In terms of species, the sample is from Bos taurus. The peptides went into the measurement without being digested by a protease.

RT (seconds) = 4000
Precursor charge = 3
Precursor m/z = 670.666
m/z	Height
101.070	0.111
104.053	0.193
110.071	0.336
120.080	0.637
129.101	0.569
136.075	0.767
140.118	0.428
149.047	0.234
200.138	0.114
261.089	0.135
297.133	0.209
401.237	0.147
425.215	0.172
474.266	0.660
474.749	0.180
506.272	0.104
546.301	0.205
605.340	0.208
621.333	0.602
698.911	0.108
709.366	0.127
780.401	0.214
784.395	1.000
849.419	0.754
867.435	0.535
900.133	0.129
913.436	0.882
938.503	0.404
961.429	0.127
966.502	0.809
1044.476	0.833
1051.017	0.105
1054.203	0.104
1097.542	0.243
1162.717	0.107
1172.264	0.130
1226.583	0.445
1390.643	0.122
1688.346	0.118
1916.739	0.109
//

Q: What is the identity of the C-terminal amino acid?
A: R (arginine).

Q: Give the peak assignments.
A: 474.266: y4; 621.333: y5 +F; 784.395: y6 +Y; 913.436: y7 +E; 1044.476: y8 +M; 546.301: b4; 709.366: b5 +Y; 780.401: b6 +A; 867.435: b7 +S; 966.502: b8 +V; 1097.542: b9 +M; 1226.583: b10 +E; 849.419: b7-H2O; 425.215: b7-H2O 2+; 474.749: b8-H2O 2+; 938.503: a8; 261.089: internal-ME; 104.053: imm. M; 120.080: imm. F; 136.075: imm. Y

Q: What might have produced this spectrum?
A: REFLYASVMEYFPTTR (prob. 99%)

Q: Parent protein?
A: spleen exonuclease (PLD4, A0AAA9RYQ6), residues 493 to 508.

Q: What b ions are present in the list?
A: b4, b5, b6, b7, b8, b9 and b10.

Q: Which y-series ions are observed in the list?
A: y4, y5, y6, y7 and y8.

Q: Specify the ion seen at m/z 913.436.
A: m/z 913.436 is identified as y7, representing the last 7 residues (EYFPTTR), charge 1+.